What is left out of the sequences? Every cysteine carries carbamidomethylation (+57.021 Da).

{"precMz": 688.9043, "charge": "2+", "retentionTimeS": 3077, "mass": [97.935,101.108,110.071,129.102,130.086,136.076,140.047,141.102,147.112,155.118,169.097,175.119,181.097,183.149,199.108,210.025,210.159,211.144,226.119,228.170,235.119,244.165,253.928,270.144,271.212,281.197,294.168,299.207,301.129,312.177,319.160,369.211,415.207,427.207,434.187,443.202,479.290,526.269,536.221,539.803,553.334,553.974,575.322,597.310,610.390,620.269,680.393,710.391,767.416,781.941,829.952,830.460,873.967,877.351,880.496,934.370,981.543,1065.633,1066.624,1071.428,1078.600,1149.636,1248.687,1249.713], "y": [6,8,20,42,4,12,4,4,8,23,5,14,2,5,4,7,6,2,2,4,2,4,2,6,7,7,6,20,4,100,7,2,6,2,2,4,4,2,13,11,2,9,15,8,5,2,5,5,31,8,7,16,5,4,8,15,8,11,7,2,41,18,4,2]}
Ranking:
1. KVAPTIGIAVDHR | 99%
Mods: none
Molecular formula: C61H105N19O17
Precursor mass error: +0.3 ppm
Intensity explained: 62%
Bonds covered: 11 of 12
Source protein: 60S ribosomal protein L13 (NEMVEDRAFT_v1g242697, A7S405)
Residues: 89-101
Taxon: Nematostella vectensis
Explained peaks: 101.108 is a1; 110.071 is H immonium; 141.102 is int(AP-CO); 169.097 is int(AP); 175.119 is y1; 181.097 is int(PT-H2O); 199.108 is int(PT); 210.159 is b2-H2O; 211.144 is b2-NH3; 228.170 is b2; 270.144 is int(APT); 271.212 is a3; 281.197 is b3-H2O; 294.168 is y2-H2O; 299.207 is b3; 312.177 is y2; 369.211 is int(VAPT); 427.207 is y3; 526.269 is y4; 539.803 is y10^2+; 553.334 is int(PTIGIA); 575.322 is y11^2+; 597.310 is y5; 610.390 is b6; 680.393 is precursor-NH3^2+; 710.391 is y6; 767.416 is y7; 880.496 is y8; 981.543 is y9; 1065.633 is b11; 1078.600 is y10; 1149.636 is y11

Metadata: The biological source of the sample is Nematostella vectensis. The digest was prepared with trypsin. Recorded with HCD fragmentation (instrument: Q Exactive).